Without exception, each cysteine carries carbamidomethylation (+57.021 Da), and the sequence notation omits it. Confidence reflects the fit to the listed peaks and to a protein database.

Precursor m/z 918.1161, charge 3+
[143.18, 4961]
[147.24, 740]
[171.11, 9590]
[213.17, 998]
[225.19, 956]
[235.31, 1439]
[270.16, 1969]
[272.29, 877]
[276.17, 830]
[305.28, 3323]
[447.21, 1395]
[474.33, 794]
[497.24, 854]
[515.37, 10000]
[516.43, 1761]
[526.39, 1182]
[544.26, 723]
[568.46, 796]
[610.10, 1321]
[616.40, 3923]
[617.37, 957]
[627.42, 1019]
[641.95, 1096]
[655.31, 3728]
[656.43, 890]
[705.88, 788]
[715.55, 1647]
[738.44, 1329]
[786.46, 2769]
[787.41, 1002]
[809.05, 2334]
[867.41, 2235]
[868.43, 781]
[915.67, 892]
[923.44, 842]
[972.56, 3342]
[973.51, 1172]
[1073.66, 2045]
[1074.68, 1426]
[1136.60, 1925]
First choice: AVVPDPHYQEPGNM[+15.9949]QTGEAVTPIGTK
Posterior probability: 99%
Modifications: oxidation on M14; Chemical formula: C119H186N32O41S; Calculated mass: 2751.3174 Da; Intensity explained: 68%; Cleavages seen: 12 of 25; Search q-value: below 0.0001; Protein match: Uncharacterized protein (SPN3US_0170, G5DER3); Species: Salmonella phage; Neutral mass: 2751.326 Da; Residues the ladder does not order: A1-V2, P4-E10, P11-Q15, P22-I23, G24-T25
Fragment ions:
| m/z | ion |
|---|---|
| 143.18 | a2 |
| 147.24 | y1 |
| 171.11 | b2 |
| 270.16 | b3 |
| 305.28 | y3 |
| 515.37 | y5 |
| 516.43 | y5 isotope |
| 616.40 | y6 |
| 715.55 | y7 |
| 786.46 | y8 |
| 787.41 | y8 isotope |
| 809.05 | y16²⁺ |
| 915.67 | y9 |
| 972.56 | y10 |
| 973.51 | y10 isotope |
| 1073.66 | y11 |
| 1074.68 | y11 isotope |
| 1136.60 | b10 |

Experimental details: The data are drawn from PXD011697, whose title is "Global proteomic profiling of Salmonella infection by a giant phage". The sample was prepared from Salmonella phage SPN3US. Conditions of this sample: material: cells; medium: M9CA medium with glucose. Protease used: trypsin. Instrument for these spectra: Orbitrap Fusion Lumos. Fragment masses are of low resolution, good to about 0.5 m/z.